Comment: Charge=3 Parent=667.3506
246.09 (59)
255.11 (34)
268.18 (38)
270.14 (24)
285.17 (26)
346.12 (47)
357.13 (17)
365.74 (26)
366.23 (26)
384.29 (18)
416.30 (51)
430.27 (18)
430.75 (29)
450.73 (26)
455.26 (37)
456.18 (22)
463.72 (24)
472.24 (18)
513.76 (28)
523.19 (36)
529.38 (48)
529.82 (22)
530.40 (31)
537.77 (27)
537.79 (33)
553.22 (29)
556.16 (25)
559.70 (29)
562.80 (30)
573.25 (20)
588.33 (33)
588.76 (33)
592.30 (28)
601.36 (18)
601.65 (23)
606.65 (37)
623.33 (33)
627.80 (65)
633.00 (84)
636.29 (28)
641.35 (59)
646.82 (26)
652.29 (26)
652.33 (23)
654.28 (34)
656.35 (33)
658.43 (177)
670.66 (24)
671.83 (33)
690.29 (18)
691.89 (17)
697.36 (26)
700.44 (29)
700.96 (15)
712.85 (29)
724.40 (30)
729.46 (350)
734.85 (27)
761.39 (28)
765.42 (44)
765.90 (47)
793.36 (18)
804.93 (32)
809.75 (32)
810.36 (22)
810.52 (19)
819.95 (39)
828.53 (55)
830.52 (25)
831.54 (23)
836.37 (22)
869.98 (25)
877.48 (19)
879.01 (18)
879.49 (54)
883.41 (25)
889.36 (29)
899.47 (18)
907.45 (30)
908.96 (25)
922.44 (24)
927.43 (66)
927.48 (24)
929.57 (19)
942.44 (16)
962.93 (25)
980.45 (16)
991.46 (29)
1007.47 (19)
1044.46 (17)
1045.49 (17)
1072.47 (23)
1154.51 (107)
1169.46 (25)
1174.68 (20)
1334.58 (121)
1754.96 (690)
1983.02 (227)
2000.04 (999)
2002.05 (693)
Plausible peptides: {"NMPKEVQDETVAEIIRK": "99%"}
Mods: none
Theoretical neutral mass: 1999.0408 Da
Precursor mass error: -5.4 ppm
Matched intensity: 48%
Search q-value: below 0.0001
Source protein: Calcineurin-like phosphoesterase (SAMN05444388_102505, A0A1M5JGP1)
Protein positions: 728-744
Taxon: Flavobacterium johnsoniae
Annotated peaks: 2000.04 precursor | 1754.96 y15 | 729.46 y6 | 658.43 y5 | 1154.51 b10-H2O | 627.80 b11-NH3(2+) | 246.09 b2 | 828.53 y7 | 416.30 y3 | 529.38 y4 | 346.12 internal DET | 765.42 y13(2+) | 671.83 b12(2+) | 636.29 b11(2+) | 697.36 internal PKEVQD | 927.48 b16(2+) | 529.82 y9(2+) | 810.52 y7-H2O | 929.57 y8 | 691.89 y12-H2O(2+) | 942.44 b8

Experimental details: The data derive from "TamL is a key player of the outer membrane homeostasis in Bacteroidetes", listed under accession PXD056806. The sample comes from Flavobacterium johnsoniae. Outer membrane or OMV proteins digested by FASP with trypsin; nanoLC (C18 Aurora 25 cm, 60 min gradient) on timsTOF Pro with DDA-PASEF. Digestion protease: trypsin. Tandem mass spectra were obtained on timsTOF Pro.